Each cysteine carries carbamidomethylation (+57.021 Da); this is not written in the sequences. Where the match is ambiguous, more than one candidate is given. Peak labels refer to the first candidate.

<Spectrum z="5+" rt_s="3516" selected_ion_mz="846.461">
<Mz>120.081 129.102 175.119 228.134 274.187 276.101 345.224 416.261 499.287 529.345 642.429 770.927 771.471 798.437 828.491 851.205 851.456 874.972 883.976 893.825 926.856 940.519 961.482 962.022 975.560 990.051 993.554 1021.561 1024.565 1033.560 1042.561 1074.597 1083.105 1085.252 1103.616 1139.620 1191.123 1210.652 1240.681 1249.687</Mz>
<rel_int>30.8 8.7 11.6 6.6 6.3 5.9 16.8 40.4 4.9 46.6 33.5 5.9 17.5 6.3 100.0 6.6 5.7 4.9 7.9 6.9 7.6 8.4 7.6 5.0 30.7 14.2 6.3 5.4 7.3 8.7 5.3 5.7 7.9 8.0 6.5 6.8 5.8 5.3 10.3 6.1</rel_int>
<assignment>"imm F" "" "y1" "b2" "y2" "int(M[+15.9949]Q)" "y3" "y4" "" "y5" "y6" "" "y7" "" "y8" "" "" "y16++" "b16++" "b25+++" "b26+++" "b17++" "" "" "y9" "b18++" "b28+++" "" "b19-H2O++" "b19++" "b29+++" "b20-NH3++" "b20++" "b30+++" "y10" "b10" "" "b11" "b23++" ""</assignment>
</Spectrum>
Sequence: LNENAISRLQANQKSVLVSVSEVKAVAEM[+15.9949]QFGELLAAVR (confident, 99%)
Mods: oxidation on M29; Calculated mass: 4227.2685 Da; From protein: Tripartite motif-containing protein 16 (TRIM16, O95361); Protein positions: 189-227; Organism: Homo sapiens; Precursor neutral mass: 4227.269 Da; Order taken from the database: L1-N2, E3-Q10, N12-V16, S21-V23, K24-A25, A27-E28

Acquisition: Sample organism: Homo sapiens. Digestion protease: trypsin. Note that fragmentation was by HCD.